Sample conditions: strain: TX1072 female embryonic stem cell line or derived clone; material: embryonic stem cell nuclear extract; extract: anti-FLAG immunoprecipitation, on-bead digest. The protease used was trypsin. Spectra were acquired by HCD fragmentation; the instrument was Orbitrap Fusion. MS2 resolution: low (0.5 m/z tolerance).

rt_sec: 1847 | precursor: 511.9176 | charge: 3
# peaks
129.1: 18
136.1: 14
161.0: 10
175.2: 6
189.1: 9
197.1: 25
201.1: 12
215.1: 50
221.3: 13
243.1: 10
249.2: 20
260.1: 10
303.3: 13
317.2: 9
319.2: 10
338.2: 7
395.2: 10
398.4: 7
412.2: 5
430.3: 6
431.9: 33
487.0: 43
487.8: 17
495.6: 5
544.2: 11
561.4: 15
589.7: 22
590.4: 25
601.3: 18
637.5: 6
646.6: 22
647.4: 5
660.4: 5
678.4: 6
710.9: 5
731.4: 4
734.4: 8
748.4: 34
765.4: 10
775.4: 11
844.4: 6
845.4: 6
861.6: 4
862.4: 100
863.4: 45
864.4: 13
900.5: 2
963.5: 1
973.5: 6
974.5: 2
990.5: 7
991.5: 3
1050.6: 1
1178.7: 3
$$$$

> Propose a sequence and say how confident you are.
EILGMQPSEMDRK - almost certain, 99%

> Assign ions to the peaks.
y2 +RK 303.3; y5 +EMD 678.4; y6 +S 765.4; y7 +P 862.4; y7^2 431.9; y8 +Q 990.5; y8^2 495.6; y9^2 +M 561.4; y10 +G 1178.7; y10^2 589.7; y11^2 +L 646.6; b2 +EI 243.1; b5 +LGM 544.2; y1-H2O 129.1; y5-H2O 660.4; y6-NH3 748.4; y7-H2O 844.4; y7-NH3 845.4; y8-NH3 973.5; y8-H2O^2 487.0; y11-H2O^2 637.5; b3-H2O 338.2; b4-H2O 395.2; a2 215.1; y7 M+1 863.4; y8-NH3 M+1 974.5; y8 M+1 991.5